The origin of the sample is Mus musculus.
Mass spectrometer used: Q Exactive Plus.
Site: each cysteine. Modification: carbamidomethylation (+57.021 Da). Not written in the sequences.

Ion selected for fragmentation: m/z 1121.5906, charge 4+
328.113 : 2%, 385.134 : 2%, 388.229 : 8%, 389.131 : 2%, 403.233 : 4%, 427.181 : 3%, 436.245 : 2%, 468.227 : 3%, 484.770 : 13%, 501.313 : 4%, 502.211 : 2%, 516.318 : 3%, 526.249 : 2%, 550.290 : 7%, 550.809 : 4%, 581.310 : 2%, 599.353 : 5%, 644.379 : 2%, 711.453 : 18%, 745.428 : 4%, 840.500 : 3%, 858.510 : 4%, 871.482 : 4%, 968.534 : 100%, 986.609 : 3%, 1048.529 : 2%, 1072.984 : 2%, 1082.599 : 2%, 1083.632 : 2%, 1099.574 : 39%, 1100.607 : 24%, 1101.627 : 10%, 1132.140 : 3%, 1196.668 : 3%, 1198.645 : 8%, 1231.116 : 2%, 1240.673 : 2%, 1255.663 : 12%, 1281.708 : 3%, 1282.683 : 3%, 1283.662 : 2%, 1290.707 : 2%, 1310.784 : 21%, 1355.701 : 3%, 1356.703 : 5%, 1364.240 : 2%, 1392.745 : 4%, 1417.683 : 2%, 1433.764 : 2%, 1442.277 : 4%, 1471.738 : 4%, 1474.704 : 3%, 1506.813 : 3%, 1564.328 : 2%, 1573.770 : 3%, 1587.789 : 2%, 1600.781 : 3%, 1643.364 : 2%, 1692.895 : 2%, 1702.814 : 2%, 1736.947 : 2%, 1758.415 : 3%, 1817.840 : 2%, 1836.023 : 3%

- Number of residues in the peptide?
  42 residues long.

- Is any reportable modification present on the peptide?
  No.

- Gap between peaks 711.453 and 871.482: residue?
  The interval measures 160.029 and matches cysteine (C) with carbamidomethylation, residue mass 160.031.

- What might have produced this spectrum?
  AALFLQTLKNPLPEAEVGKLEESTFGVEDTGVMPCPLLVGGR
Assignment confidence: 0.99

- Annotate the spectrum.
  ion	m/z
y9	968.534
y10	1099.574
b12	1310.784
y7	711.453
y9(2+)	484.770
y12	1255.663
y4	388.229
y11	1198.645
y10(2+)	550.290
b11(2+)	599.353
y13	1356.703
b8	858.510
b26(2+)	1392.745
y14	1471.738
b27(2+)	1442.277
y5	501.313
y8	871.482
b7	745.428
b4	403.233
b8-H2O	840.500
y15	1600.781
b5	516.318
internal PEAE	427.181
b33(2+)	1758.415
b9	986.609
internal PCPL	468.227
b22(2+)	1196.668
b21(2+)	1132.140
b17	1836.023
b28(2+)	1506.813
b24-H2O(2+)	1281.708
b25(2+)	1364.240
b32(2+)	1692.895
b6	644.379
b24(2+)	1290.707
b31(2+)	1643.364
b29(2+)	1564.328
b16	1736.947
internal PEAEV	526.249
internal PCPLL	581.310
b27-NH3(2+)	1433.764
b10-NH3	1083.632
y8(2+)	436.245
internal MPC	389.131